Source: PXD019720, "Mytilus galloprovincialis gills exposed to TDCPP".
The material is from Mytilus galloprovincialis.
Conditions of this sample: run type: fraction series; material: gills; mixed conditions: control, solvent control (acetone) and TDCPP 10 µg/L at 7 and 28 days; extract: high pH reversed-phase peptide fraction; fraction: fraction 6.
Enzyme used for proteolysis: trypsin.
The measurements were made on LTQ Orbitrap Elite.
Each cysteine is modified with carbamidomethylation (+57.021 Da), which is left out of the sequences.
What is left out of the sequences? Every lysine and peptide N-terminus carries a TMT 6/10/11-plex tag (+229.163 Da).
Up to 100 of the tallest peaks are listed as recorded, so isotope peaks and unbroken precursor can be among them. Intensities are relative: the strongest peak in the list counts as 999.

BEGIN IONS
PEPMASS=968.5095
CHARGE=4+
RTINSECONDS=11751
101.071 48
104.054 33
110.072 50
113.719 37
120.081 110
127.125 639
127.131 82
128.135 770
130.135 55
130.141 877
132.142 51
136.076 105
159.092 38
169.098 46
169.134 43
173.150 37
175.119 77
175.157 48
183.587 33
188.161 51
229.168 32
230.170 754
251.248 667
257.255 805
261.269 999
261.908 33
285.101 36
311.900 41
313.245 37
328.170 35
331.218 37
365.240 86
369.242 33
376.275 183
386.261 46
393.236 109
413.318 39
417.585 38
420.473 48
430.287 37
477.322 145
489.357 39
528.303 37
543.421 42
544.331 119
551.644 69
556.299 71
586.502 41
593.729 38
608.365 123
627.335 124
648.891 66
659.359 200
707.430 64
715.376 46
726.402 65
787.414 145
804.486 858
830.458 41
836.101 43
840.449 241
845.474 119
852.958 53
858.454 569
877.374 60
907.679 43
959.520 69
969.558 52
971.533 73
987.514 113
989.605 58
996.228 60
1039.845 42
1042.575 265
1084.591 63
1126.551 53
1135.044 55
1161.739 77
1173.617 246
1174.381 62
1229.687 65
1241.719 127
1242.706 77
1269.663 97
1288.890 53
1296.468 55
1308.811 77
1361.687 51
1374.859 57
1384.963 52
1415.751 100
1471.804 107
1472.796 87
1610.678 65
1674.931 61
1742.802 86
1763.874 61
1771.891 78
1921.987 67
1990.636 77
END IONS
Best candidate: YYAVNFPLRDGIDDDSYESIFKPVMTK [high]
Elemental formula: C170[13C]12H275N36[15N]3O51S
Theoretical neutral mass: 3870.0158 Da
Share of listed intensity explained: 45%
Bond coverage: 14 of 26
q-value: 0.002
Matched peaks:
- 376.275: y1
- 477.322: y2
- 608.365: y3
- 707.430: y4
- 804.486: y5
- 1161.739: y6
- 1308.811: y7
- 1173.617: y16^2+
- 393.236: b1
- 556.299: b2
- 627.335: b3
- 726.402: b4
- 840.449: b5
- 987.514: b6
- 365.240: a1
- 528.303: a2
- 959.520: a6
- 328.170: int. PVM
- 104.054: imm M
- 120.081: imm F
- 136.076: imm Y
- 230.170: tag ion
- 127.125: reporter ion
- 127.131: reporter ion
- 128.135: reporter ion
- 130.135: reporter ion
- 130.141: reporter ion